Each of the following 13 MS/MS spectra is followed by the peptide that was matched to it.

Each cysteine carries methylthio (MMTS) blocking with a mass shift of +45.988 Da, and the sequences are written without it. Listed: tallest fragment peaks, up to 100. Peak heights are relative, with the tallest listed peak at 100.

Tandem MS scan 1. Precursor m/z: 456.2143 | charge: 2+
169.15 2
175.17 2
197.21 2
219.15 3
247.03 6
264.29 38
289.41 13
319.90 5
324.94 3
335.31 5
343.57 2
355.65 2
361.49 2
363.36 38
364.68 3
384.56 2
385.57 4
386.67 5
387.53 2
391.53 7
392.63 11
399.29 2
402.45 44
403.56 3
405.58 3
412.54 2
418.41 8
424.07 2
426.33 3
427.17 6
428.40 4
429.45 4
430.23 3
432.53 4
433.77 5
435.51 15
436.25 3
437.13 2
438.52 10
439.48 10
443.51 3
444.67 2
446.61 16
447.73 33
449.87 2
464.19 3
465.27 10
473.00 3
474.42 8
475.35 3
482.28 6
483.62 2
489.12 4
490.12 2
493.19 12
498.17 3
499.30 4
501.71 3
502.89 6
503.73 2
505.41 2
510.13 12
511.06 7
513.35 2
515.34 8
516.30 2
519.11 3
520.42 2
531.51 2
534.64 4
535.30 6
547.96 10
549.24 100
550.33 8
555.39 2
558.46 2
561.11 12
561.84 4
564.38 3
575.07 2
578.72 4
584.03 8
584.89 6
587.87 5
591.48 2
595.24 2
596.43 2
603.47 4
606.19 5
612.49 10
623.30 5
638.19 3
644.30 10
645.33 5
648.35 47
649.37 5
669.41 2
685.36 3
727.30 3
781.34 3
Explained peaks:
289.41  y2 +NR
402.45  y3 +I
549.24  y4 +F
648.35  y5 +V
264.29  b2 +CN
363.36  b3 +V
510.13  b4 +F
493.19  b4-NH3
335.31  a3
403.56  y3 iso1
550.33  y4 iso1
649.37  y5 iso1
Best candidate: CNVFINR
Confidence: confident, 99%
Molecular formula: C38H62N12O10S2; Calculated mass: 910.4153 Da; Mass error: -1.4 ppm; Bond coverage: 4 of 6; Order taken from the database: C1-N2, N6-R7

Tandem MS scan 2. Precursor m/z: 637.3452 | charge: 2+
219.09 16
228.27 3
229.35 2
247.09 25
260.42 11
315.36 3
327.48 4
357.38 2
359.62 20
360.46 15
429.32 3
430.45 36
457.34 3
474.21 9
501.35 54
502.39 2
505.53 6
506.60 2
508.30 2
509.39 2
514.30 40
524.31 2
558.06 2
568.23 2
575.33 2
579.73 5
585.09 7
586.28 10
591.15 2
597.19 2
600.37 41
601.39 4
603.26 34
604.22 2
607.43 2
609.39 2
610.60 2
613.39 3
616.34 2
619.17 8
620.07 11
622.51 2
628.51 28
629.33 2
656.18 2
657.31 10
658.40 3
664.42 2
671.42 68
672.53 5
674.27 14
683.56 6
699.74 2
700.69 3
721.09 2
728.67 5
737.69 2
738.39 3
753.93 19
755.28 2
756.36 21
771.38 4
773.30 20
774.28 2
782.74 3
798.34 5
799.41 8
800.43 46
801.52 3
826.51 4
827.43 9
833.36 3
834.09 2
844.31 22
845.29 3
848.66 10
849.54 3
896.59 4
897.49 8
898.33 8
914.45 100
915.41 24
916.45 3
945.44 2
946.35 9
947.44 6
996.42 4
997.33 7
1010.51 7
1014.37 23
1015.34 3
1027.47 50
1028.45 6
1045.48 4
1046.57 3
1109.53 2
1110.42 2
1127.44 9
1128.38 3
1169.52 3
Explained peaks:
430.45  y4
501.35  y5 +A
600.37  y6 +V
671.42  y7 +A
800.43  y8 +E
914.45  y9 +N
1027.47  y10 +L
514.30  y10++
247.09  b2 +DM
474.21  b4 +LN
603.26  b5 +E
674.27  b6 +A
773.30  b7 +V
844.31  b8 +A
1014.37  b10 +AV
1127.44  b11 +L
896.59  y9-H2O
586.28  b5-NH3
656.18  b6-H2O
657.31  b6-NH3
755.28  b7-H2O
756.36  b7-NH3
827.43  b8-NH3
898.33  b9-NH3
996.42  b10-H2O
1109.53  b11-H2O
219.09  a2
575.33  a5
897.49  y9-NH3 or b9-H2O
628.51  precursor-H2O++
502.39  y5 iso1
601.39  y6 iso1
604.22  b5 iso1
658.40  b6-NH3 iso1
672.53  y7 iso1
774.28  b7 iso1
801.52  y8 iso1
845.29  b8 iso1
1015.34  b10 iso1
1028.45  y10 iso1
1110.42  b11-H2O iso1
1128.38  b11 iso1
Best candidate: DMLNEAVAAVLK
Confidence: confident, 99%
Molecular formula: C55H96N14O18S; Calculated mass: 1272.6748 Da; Mass error: +0.8 ppm; Bond coverage: 9 of 11; Order taken from the database: D1-M2, A9-V10

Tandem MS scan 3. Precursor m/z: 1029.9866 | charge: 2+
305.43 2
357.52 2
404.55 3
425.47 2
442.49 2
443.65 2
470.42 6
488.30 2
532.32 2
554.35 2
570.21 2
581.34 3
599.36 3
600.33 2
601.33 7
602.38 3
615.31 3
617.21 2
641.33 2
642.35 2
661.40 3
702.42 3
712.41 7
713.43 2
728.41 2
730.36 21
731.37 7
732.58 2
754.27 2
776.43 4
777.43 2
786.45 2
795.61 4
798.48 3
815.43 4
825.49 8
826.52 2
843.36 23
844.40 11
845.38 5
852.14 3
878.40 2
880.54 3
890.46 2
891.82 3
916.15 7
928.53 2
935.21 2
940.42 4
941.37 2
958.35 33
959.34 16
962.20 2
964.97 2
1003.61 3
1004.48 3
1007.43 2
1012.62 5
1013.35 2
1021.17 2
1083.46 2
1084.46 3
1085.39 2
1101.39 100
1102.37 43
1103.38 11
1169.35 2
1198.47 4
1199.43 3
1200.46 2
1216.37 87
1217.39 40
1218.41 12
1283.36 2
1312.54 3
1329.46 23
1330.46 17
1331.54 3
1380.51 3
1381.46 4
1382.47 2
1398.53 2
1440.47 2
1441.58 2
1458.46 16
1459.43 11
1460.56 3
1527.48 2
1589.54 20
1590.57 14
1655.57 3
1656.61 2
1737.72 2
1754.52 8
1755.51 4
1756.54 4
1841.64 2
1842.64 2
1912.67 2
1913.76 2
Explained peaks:
661.40  y6
776.43  y7 +D
1101.39  y10 +PNN
1216.37  y11 +D
1329.46  y12 +I
1458.46  y13 +E
1589.54  y14 +M
880.54  y16++ +GI
601.33  b6
730.36  b7 +E
843.36  b8 +I
958.35  b9 +D
1169.35  b11 +PN
1398.53  b13 +ND
1527.48  b14 +E
1655.57  b15 +Q
1754.52  b16 +V
1841.64  b17 +S
1912.67  b18 +A
1084.46  y10-NH3
1198.47  y11-H2O
1312.54  y12-NH3
1440.47  y13-H2O
712.41  b7-H2O
825.49  b8-H2O
940.42  b9-H2O
1380.51  b13-H2O
1381.46  b13-NH3
1737.72  b16-NH3
815.43  a8
602.38  b6 iso1
713.43  b7-H2O iso1
731.37  b7 iso1
777.43  y7 iso1
826.52  b8-H2O iso1
844.40  b8 iso1
941.37  b9-H2O iso1
959.34  b9 iso1
1085.39  y10-NH3 iso1
1102.37  y10 iso1
1217.39  y11 iso1
1330.46  y12 iso1
1382.47  b13-NH3 iso1
1459.43  y13 iso1
1590.57  y14 iso1
1656.61  b15 iso1
1755.51  b16 iso1
1842.64  b17 iso1
1913.76  b18 iso1
Best candidate: LDAGIMEIDPNNDEQVSAK
Confidence: confident, 99%
Molecular formula: C85H139N23O34S; Calculated mass: 2057.9575 Da; Mass error: +0.5 ppm; Bond coverage: 14 of 18; Order taken from the database: L1-A3, G4-I5, P10-N11

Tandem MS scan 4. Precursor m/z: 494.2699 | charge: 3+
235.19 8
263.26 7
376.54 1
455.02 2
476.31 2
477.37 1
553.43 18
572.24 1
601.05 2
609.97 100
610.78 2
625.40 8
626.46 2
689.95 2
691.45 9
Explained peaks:
553.43  y9++
609.97  y10++ +I
691.45  y11++ +Y
263.26  b2 +VY
601.05  y10-H2O++
235.19  a2
Best candidate: VYIGSFWDKPLR
Confidence: probable, 90%
Molecular formula: C72H105N17O17; Calculated mass: 1479.7874 Da; Mass error: +0.3 ppm; Bond coverage: 3 of 11; Order taken from the database: G4-R12

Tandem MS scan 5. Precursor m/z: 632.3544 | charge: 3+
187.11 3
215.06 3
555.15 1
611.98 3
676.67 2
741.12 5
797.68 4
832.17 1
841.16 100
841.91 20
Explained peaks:
611.98  y10++
676.67  y11++ +E
741.12  y12++ +E
797.68  y13++ +L
841.16  y14++ +S
215.06  b2 +TI
187.11  a2
Best candidate: TISLEEFLPIYSQVKK
Confidence: probable, 90%
Molecular formula: C89H143N19O26; Calculated mass: 1894.0452 Da; Mass error: -2.0 ppm; Bond coverage: 5 of 15; Order taken from the database: T1-I2, F7-K16

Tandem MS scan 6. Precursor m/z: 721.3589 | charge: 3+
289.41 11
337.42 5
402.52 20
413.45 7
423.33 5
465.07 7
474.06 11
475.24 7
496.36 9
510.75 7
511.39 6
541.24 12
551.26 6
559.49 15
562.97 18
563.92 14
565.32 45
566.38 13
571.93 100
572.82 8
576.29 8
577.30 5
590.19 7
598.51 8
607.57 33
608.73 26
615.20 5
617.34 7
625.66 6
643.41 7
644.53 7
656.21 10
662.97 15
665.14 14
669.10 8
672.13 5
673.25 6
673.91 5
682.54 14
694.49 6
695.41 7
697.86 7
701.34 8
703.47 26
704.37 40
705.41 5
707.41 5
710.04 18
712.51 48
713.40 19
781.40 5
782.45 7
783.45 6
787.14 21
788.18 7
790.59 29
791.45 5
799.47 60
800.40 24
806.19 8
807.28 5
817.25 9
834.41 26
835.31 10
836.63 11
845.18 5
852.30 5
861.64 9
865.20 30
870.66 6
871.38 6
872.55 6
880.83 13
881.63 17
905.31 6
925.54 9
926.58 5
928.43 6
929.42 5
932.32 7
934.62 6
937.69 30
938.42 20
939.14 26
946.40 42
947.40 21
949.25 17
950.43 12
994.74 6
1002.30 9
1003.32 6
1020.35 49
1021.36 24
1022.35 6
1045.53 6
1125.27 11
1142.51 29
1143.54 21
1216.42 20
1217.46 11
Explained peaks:
289.41  y2 +NR
565.32  y4 +YL
712.51  y5 +F
946.40  y7 +FS
1045.53  y8 +V
1142.51  y9 +P
571.93  y9++
607.57  y10++ +A
665.14  y11++ +D
870.66  y15++
934.62  y16++ +Q
423.33  b3 +MYQ
551.26  b4 +Q
834.41  b7 +GLI
1020.35  b9 +DA
510.75  b9++
559.49  b10++ +P
1216.42  b11 +V
682.54  b12++ +F
880.83  b15++ +SFY
937.69  b16++ +L
781.40  y6-H2O
704.37  b6-NH3
790.59  b14-H2O++
799.47  y6 or b14++
566.38  y4 iso1
705.41  b6-NH3 iso1
713.40  y5 iso1
835.31  b7 iso1
947.40  y7 iso1
1021.36  b9 iso1
1143.54  y9 iso1
1217.46  b11 iso1
Best candidate: MYQQGLIDAPVFSFYLNR
Confidence: probable, 90%
Molecular formula: C101H148N24O27S; Calculated mass: 2161.0666 Da; Mass error: -5.4 ppm; Bond coverage: 13 of 17; Order taken from the database: M1-Y2, G5-I7, N17-R18

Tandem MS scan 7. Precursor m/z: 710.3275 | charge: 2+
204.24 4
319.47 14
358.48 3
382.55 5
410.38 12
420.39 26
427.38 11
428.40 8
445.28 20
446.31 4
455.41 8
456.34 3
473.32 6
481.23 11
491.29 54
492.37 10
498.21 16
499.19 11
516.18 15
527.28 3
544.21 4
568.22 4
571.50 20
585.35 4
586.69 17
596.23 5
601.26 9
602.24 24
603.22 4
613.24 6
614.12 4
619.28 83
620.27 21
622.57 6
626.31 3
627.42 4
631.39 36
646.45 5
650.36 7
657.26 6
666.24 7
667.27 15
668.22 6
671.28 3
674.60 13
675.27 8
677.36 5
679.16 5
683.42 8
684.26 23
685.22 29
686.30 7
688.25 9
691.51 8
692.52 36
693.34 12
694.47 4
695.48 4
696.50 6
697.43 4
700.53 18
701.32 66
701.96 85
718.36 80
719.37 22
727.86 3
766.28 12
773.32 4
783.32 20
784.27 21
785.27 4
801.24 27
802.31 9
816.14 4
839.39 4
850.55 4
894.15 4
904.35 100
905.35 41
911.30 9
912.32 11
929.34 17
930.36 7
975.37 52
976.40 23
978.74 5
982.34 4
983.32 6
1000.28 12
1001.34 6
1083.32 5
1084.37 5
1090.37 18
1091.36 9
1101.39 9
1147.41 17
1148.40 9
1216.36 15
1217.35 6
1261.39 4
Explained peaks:
204.24  y2 +GK
420.39  y4 +TD
491.29  y5 +A
619.28  y6 +Q
718.36  y7 +V
904.35  y8 +W
975.37  y9 +A
1090.37  y10 +D
1147.41  y11 +G
1261.39  y12 +N
631.39  y12++
445.28  b5
516.18  b6 +A
801.24  b8 +WV
929.34  b9 +Q
1000.28  b10 +A
1101.39  b11 +T
1216.36  b12 +D
601.26  y6-H2O
602.24  y6-NH3
498.21  b6-H2O
684.26  b7-H2O
685.22  b7-NH3
783.32  b8-H2O
784.27  b8-NH3
911.30  b9-H2O
912.32  b9-NH3
982.34  b10-H2O
983.32  b10-NH3
1083.32  b11-H2O
1084.37  b11-NH3
773.32  a8
701.32  precursor-H2O++
446.31  b5 iso1
492.37  y5 iso1
603.22  y6-NH3 iso1
620.27  y6 iso1
686.30  b7-NH3 iso1
719.37  y7 iso1
785.27  b8-NH3 iso1
802.31  b8 iso1
905.35  y8 iso1
930.36  b9 iso1
976.40  y9 iso1
1001.34  b10 iso1
1091.36  y10 iso1
1148.40  y11 iso1
1217.35  b12 iso1
Best candidate: ASNGDAWVQATDGK
Confidence: confident, 99%
Molecular formula: C59H90N18O23; Calculated mass: 1418.6426 Da; Mass error: -1.5 ppm; Bond coverage: 11 of 13; Order taken from the database: A1-S2, G13-K14

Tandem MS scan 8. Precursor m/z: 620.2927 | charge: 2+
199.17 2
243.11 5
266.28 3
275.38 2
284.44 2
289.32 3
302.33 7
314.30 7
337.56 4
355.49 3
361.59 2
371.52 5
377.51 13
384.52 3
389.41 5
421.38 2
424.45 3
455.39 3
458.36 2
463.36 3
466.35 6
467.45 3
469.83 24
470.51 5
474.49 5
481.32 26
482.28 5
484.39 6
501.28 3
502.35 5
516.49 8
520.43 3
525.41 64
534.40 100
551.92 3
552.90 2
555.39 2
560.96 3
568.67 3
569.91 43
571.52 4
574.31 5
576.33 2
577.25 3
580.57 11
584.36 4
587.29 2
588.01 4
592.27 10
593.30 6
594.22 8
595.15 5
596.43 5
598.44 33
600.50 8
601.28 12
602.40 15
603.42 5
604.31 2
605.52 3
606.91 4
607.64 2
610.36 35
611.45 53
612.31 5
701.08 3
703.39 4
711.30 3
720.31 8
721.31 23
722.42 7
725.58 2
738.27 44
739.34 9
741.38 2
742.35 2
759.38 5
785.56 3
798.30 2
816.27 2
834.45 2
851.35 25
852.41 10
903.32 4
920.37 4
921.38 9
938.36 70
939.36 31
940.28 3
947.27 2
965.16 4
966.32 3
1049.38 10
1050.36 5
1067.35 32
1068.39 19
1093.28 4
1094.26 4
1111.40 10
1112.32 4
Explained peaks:
481.32  y4
610.36  y5 +E
738.27  y6 +Q
851.35  y7 +L
938.36  y8 +S
469.83  y8++
1067.35  y9 +E
534.40  y9++
569.91  y10++ +A
502.35  b5
759.38  b7 +QE
816.27  b8 +G
1093.28  b10 +CK
592.27  y5-H2O
720.31  y6-H2O
721.31  y6-NH3
920.37  y8-H2O
921.38  y8-NH3
1049.38  y9-H2O
525.41  y9-H2O++
741.38  b7-H2O
798.30  b8-H2O
947.27  b9-H2O
611.45  precursor-H2O++
482.28  y4 iso1
722.42  y6-NH3 iso1
739.34  y6 iso1
852.41  y7 iso1
939.36  y8 iso1
1068.39  y9 iso1
Best candidate: TAESLQEGCKK
Confidence: probable, 90%
Molecular formula: C49H86N14O19S2; Calculated mass: 1238.5635 Da; Mass error: +5.9 ppm; Bond coverage: 9 of 10; Order taken from the database: C9-K10

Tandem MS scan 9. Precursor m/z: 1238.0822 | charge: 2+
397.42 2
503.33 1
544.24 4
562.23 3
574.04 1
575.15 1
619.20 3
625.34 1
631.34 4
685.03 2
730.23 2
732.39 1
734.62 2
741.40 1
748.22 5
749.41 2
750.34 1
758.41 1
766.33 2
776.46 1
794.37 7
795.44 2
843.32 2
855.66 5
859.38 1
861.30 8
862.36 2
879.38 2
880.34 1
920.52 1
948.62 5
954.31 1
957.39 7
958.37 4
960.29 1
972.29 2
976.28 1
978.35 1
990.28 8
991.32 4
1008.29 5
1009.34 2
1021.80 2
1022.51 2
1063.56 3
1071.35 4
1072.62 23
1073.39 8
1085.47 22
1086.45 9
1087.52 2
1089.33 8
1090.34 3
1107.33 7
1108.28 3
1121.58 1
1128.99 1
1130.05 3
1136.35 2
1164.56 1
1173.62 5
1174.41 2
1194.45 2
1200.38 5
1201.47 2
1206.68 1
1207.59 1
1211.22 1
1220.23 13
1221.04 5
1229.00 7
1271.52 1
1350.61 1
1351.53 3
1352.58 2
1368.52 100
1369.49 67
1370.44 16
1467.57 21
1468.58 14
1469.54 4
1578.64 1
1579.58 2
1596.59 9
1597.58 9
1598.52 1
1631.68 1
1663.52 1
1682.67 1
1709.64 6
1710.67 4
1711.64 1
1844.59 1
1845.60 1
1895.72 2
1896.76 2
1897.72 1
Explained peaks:
631.34  y6
794.37  y7 +Y
957.39  y8 +Y
1085.47  y9 +K
1200.38  y10 +D
1368.52  y12 +PA
1467.57  y13 +V
1596.59  y14 +E
1709.64  y15 +L
1072.62  y19++
1130.05  y20++ +D
1173.62  y21++ +S
879.38  b8
1008.29  b9 +E
1107.33  b10 +V
1351.53  y12-NH3
1579.58  y14-NH3
619.20  b6-H2O
748.22  b7-H2O
861.30  b8-H2O
990.28  b9-H2O
1089.33  b10-H2O
1229.00  precursor-H2O++
749.41  b7-H2O iso1
795.44  y7 iso1
862.36  b8-H2O iso1
880.34  b8 iso1
958.37  y8 iso1
991.32  b9-H2O iso1
1009.34  b9 iso1
1086.45  y9 iso1
1108.28  b10 iso1
1201.47  y10 iso1
1352.58  y12-NH3 iso1
1369.49  y12 iso1
1468.58  y13 iso1
1597.58  y14 iso1
1710.67  y15 iso1
Best candidate: ESDTFGELEVPADKYYGAQTVR
Confidence: confident, 99%
Molecular formula: C109H163N27O39; Calculated mass: 2474.1601 Da; Mass error: -4.2 ppm; Bond coverage: 12 of 21; Order taken from the database: T4-E7, P11-A12, G17-R22

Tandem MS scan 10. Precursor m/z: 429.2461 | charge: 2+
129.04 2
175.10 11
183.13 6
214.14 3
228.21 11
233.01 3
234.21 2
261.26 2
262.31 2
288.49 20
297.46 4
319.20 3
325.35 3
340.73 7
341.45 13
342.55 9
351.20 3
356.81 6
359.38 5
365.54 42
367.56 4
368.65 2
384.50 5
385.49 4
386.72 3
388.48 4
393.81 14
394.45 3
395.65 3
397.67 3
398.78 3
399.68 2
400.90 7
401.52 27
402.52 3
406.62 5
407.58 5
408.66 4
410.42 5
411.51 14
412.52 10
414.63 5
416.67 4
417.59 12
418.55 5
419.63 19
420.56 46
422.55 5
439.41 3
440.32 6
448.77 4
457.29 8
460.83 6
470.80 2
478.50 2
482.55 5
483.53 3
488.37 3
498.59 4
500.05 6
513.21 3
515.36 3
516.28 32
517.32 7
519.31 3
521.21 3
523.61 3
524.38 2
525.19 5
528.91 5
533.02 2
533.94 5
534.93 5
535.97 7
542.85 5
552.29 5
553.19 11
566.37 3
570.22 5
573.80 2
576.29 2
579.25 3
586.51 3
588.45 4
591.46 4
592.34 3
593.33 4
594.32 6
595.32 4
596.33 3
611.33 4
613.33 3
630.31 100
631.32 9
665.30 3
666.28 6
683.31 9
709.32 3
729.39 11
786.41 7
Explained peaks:
175.10  y1 +R
401.52  y3 +LL
516.28  y4 +D
630.31  y5 +N
729.39  y6 +V
365.54  y6++
786.41  y7 +G
393.81  y7++
129.04  b2 +AG
228.21  b3 +V
457.29  b5 +ND
570.22  b6 +L
683.31  b7 +L
552.29  b6-H2O
553.19  b6-NH3
665.30  b7-H2O
420.56  precursor-H2O++
402.52  y3 iso1
517.32  y4 iso1
631.32  y5 iso1
Best candidate: AGVNDLLR
Confidence: confident, 99%
Molecular formula: C36H64N12O12; Calculated mass: 856.4767 Da; Mass error: +1.1 ppm; Bond coverage: 7 of 7; Order taken from the database: none

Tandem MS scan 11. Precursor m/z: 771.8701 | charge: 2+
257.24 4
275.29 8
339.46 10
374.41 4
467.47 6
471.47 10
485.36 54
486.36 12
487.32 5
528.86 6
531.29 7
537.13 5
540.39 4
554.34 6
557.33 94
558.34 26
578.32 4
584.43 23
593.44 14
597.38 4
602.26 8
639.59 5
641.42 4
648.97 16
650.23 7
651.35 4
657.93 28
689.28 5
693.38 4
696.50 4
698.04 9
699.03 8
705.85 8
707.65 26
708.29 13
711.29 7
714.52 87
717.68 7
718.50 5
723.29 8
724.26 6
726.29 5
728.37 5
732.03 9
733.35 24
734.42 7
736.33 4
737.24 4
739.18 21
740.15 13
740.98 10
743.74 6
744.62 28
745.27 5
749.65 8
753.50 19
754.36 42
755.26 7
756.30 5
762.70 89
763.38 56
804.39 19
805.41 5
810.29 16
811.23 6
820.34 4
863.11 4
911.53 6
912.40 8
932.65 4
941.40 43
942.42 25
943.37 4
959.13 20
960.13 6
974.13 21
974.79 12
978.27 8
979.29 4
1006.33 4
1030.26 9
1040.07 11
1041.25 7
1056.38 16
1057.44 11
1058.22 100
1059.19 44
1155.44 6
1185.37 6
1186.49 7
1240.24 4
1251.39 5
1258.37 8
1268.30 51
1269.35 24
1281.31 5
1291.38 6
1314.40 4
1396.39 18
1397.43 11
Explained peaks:
275.29  y2 +KK
485.36  y4 +PI
584.43  y5 +V
733.35  y6 +C
804.39  y7 +A
941.40  y8 +H
1056.38  y9 +D
528.86  y9++
1185.37  y10 +E
593.44  y10++
1314.40  y11 +E
657.93  y11++
714.52  y12++ +L
602.26  b5
739.18  b6 +H
810.29  b7 +A
959.13  b8 +C
1058.22  b9 +V
1155.44  b10 +P
1268.30  b11 +I
1396.39  b12 +K
1030.26  a9
762.70  precursor-H2O++
486.36  y4 iso1
734.42  y6 iso1
805.41  y7 iso1
811.23  b7 iso1
942.42  y8 iso1
960.13  b8 iso1
1057.44  y9 iso1
1059.19  b9 iso1
1269.35  b11 iso1
1397.43  b12 iso1
Best candidate: DLEEDHACVPIKK
Confidence: confident, 99%
Molecular formula: C65H107N17O22S2; Calculated mass: 1541.7218 Da; Mass error: +2.5 ppm; Bond coverage: 12 of 12; Order taken from the database: none

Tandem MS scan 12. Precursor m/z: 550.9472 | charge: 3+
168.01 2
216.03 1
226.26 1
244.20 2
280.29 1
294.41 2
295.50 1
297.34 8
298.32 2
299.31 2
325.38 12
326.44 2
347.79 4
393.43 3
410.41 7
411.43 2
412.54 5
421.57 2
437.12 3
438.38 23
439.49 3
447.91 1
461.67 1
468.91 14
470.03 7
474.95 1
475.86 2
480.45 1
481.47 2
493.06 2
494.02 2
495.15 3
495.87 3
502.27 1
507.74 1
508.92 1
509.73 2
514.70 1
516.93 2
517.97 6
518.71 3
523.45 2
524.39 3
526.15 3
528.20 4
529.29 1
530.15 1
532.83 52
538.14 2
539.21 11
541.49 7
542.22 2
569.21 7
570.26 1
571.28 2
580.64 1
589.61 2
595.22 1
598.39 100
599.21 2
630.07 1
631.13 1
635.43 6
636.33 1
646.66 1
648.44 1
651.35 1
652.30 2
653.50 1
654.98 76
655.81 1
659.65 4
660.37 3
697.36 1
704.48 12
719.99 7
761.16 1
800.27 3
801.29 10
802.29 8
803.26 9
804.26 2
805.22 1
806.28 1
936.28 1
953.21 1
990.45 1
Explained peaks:
347.79  y5++
412.54  y6++ +E
468.91  y7++ +L
532.83  y8++ +Q
598.39  y9++ +M
654.98  y10++ +L
704.48  y11++ +V
438.38  b4-H2O
569.21  b5-H2O
439.49  b4-H2O iso1
570.26  b5-H2O iso1
Best candidate: ENVLMQLEAEYRR
Confidence: confident, 99%
Molecular formula: C70H115N21O23S; Calculated mass: 1649.8195 Da; Mass error: +0.1 ppm; Bond coverage: 7 of 12; Order taken from the database: E1-N2, A9-R13

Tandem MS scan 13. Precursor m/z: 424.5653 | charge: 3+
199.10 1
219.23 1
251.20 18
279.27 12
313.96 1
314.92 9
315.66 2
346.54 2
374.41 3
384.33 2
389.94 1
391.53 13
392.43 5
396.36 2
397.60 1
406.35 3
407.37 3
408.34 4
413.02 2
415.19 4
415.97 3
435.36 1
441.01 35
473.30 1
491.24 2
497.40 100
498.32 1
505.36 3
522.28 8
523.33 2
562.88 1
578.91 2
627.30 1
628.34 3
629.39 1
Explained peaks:
391.53  y7++
441.01  y8++ +V
497.40  y9++ +L
578.91  y10++ +Y
279.27  b2 +DY
374.41  b3-H2O
251.20  a2
Best candidate: DYLVGVHMLPK
Confidence: confident, 99%
Molecular formula: C59H94N14O15S; Calculated mass: 1270.6744 Da; Mass error: -0.2 ppm; Bond coverage: 4 of 10; Order taken from the database: G5-K11

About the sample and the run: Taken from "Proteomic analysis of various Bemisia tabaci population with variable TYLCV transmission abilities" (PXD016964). Organism: Bemisia tabaci. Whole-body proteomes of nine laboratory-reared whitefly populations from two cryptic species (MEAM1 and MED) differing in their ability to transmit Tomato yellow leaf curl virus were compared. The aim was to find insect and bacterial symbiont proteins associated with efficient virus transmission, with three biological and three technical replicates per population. The sample: material: whole adult insects; medium: cotton seedlings. The protease here was trypsin. MS instrument: LTQ Orbitrap Velos. Fragment tolerance: 0.5 m/z.